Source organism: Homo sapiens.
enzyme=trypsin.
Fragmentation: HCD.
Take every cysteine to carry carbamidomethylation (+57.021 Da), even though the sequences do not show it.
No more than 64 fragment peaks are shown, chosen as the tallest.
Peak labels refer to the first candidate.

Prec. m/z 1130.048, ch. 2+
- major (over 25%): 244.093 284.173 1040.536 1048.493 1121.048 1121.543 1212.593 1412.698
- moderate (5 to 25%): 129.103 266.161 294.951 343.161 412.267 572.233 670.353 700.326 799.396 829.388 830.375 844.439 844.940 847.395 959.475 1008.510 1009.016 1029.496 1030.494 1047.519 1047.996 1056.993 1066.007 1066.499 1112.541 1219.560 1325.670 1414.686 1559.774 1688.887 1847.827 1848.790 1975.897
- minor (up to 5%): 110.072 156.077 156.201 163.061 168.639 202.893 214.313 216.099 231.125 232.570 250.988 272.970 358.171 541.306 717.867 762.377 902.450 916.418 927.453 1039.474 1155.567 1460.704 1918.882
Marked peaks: {"y2": 284.17, "y3": 412.27, "y4": 541.31, "y5": 670.35, "y6": 799.40, "y7": 927.45, "y8": 1040.54, "y9": 1155.57, "y10": 1212.59, "y11": 1325.67, "y12": 1412.70, "y13": 1559.77, "y14^2": 844.44, "y17^2": 1008.51, "b2": 244.09, "b3": 343.16, "b5": 572.23, "b6": 700.33, "b7": 847.40, "b9": 1047.52, "b11": 1219.56, "b13": 1460.70, "b16": 1847.83, "b18^2": 1056.99, "y1-18": 129.10, "y2-18": 266.16, "b7-18": 829.39, "b7-17": 830.38, "b8-18": 916.42, "b9-18": 1029.50, "b9-17": 1030.49, "b18-18^2": 1048.00, "b18-17^2": 1048.49, "a2": 216.10, "prec-18^2": 1121.05, "prec-17^2": 1121.54, "int(NDK)": 358.17, "immonium H": 110.07, "y14^2 isotope": 844.94, "y17^2 isotope": 1009.02}
Likeliest peptide: NEVNDKFSIGDLQEEEKHK
ID confidence: very strong, 99%
Lower-ranked matches: n/a
Modifications: none
Chemical formula: C96H151N27O36
Bond coverage: 16 of 18
Protein's organism: Homo sapiens
Observed mass: 2258.081 Da